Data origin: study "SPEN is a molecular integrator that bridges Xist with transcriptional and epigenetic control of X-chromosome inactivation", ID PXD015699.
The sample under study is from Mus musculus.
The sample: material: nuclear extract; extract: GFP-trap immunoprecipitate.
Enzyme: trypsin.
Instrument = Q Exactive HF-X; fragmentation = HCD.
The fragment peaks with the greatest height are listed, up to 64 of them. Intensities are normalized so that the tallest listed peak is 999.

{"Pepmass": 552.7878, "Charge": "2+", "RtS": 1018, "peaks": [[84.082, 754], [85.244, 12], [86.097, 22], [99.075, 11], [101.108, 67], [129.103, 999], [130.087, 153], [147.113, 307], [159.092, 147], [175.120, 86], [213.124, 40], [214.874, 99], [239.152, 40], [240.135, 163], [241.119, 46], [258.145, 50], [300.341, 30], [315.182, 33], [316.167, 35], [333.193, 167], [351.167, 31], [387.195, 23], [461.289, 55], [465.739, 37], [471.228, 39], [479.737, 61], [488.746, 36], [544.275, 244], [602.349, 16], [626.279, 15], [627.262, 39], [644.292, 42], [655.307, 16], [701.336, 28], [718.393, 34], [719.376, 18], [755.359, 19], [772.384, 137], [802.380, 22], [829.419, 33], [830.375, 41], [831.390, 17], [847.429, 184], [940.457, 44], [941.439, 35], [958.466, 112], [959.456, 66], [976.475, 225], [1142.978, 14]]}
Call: KEEEQKWK [99%]
Modified residues: none
Calculated monoisotopic mass: 1103.5611 Da
Mass error: -0.1 ppm
Explained intensity: 88%
Bonds covered: 6 of 7
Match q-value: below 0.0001
From protein: DNA topoisomerase 1 (Top1, Q04750)
Position in protein: 199-206
Measured neutral mass: 1103.561 Da
Fragment matches: 147.113 = y1+, 333.193 = y2+, 461.289 = y3+, 718.393 = y5+, 847.429 = y6+, 976.475 = y7+, 488.746 = y7++, 258.145 = b2+, 644.292 = b5+, 772.384 = b6+, 958.466 = b7+, 479.737 = b7++, 129.103 = y1-H2O+, 130.087 = y1-NH3+, 315.182 = y2-H2O+, 316.167 = y2-NH3+, 829.419 = y6-H2O+, 959.456 = y7-NH3+, 240.135 = b2-H2O+, 241.119 = b2-NH3+, 626.279 = b5-H2O+, 627.262 = b5-NH3+, 755.359 = b6-NH3+, 940.457 = b7-H2O+, 941.439 = b7-NH3+, 471.228 = b7-NH3++, 101.108 = a1+, 544.275 = precursor-NH3++, 84.082 = imm. K-NH3, 159.092 = imm. W